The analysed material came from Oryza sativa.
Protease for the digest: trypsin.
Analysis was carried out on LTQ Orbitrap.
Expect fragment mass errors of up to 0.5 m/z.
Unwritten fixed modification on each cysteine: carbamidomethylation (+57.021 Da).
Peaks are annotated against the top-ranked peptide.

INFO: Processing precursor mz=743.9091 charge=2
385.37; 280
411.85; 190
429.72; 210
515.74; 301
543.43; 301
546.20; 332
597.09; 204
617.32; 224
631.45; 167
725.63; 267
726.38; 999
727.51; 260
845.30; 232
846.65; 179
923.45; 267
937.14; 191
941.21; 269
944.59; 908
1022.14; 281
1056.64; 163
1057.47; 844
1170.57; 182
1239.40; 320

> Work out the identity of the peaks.
  543.43 b5
  546.20 y5
  617.32 y6
  845.30 y8
  923.45 b9-H2O
  941.21 b9
  944.59 y9
  1057.47 y10
  1170.57 y11
  1239.40 b12

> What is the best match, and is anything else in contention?
NDSIIVDLANALTK, probability 0.99

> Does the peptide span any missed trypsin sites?
No, none.

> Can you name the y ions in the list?
y5, y6, y8, y9, y10 and y11.